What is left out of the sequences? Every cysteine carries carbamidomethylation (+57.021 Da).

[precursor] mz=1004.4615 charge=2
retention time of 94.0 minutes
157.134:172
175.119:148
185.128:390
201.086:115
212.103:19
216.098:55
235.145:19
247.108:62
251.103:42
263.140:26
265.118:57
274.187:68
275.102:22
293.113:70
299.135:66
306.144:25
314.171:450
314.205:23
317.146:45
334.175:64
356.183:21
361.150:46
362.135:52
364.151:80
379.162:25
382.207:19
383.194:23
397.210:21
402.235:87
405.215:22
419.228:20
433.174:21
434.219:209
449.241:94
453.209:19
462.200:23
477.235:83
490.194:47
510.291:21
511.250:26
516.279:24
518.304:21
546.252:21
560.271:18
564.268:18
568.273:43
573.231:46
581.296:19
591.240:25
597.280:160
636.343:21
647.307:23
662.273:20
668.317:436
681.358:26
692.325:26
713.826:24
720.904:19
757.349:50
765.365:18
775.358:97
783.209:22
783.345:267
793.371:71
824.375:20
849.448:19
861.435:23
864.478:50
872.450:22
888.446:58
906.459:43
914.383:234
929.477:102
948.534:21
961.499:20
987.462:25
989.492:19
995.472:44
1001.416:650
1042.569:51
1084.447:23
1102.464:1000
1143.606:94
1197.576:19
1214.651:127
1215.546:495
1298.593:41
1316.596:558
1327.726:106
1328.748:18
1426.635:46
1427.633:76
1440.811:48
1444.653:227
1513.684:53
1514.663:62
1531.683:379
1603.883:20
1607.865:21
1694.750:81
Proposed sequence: LAEYSQTLTSMDAYCVR, 99%
Formula: C85H134N22O30S2 | Theoretical neutral mass: 2006.9078 Da | Precursor error: +0.3 ppm | Source protein: T-complex protein 1 subunit delta (NEMVEDRAFT_v1g176357, A7T288) | Residues: 383-399 | Taxon: Nematostella vectensis | Measured neutral mass: 2006.908 Da
Peak labels: y1 at 175.12, y2 at 274.19, y3 at 434.22, y4 at 597.28, y5 at 668.32, y6 at 783.35, y7 at 914.38, y8 at 1001.42, y9 at 1102.46, y10 at 1215.55, y11 at 1316.60, y12 at 1444.65, y13 at 1531.68, y14 at 1694.75, b2 at 185.13, b3 at 314.17, b4 at 477.24, b5 at 564.27, b6 at 692.33, b7 at 793.37, b8 at 906.46, y9-18 at 1084.45, y11-18 at 1298.59, y12-18 at 1426.64, y12-17 at 1427.63, y12-18^2+ at 713.83, y13-18 at 1513.68, y13-17 at 1514.66, y13-18^2+ at 757.35, b5-18 at 546.25, b7-18 at 775.36, b8-18 at 888.45, b9-18 at 989.49, a2 at 157.13, a4 at 449.24, internal AE at 201.09, internal SQ at 216.10, internal YS at 251.10, internal EY-28 at 265.12, internal EY-18 at 275.10, internal EY at 293.11, internal SQT-18 at 299.14, internal SQT at 317.15, internal YSQ-18 at 361.15, internal AEY at 364.15, internal YSQ at 379.16
Probably mixed in: YVAAYLLATLGNNKNPSAK/2 at m/z 1004.54, with b2 at 263.14, b3 at 334.18, y4 at 402.24, b4 at 405.22, y5 at 516.28, b5 at 568.27, b6 at 681.36, y9 at 929.48, y10 at 1042.57, y11 at 1143.61, y12 at 1214.65, y13 at 1327.73, y14 at 1440.81, y15 at 1603.88

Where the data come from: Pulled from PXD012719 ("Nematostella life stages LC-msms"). Taxon: Nematostella vectensis. For digestion, trypsin was used. How were the spectra acquired? On Q Exactive, using HCD.